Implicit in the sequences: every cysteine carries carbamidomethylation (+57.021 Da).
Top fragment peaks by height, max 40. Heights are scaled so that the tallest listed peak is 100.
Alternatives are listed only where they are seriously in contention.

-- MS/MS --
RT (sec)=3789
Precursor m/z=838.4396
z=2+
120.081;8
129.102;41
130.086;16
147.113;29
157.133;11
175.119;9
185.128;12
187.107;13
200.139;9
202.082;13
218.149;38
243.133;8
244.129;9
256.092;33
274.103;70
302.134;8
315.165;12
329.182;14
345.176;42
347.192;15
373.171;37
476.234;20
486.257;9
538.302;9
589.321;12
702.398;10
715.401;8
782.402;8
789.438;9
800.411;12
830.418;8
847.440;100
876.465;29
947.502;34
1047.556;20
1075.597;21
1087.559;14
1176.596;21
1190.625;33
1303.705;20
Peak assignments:
129.102  y1-H2O+
130.086  y1-NH3+
147.113  y1+
200.139  y2-H2O+
218.149  y2+
243.133  int IE
244.129  int DK
256.092  b3-H2O+
274.103  b3+
302.134  int SDV
315.165  int DKA
329.182  y3-H2O+
345.176  a4+
347.192  y3+
373.171  b4+
476.234  y4+
486.257  b5+
538.302  y10++
589.321  y5+
702.398  y6+
782.402  b8-H2O+
789.438  y7+
800.411  b8+
876.465  y8+
947.502  y9+
1075.597  y10+
1087.559  b11+
1190.625  y11+
1303.705  y12+
Candidate peptides:
* ASDVLDKASSLIEEAK [99%]
Elemental formula: C71H122N18O28 | Monoisotopic mass: 1674.8676 Da | Precursor mass error: -1.8 ppm | Cleavages seen: 13 of 15 | Protein: Talin-1 (TLN1, Q9Y490) | Residues: 1155-1170 | Species: Homo sapiens | Measured neutral mass: 1674.865 Da

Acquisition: Material from Homo sapiens was analysed. Conditions of this sample: clinical group: rheumatoid arthritis; material: CD14+ monocytes; treatment: tocilizumab; time: 4 months; method: LC-MS/MS Q Exactive. Fragmentation type: HCD.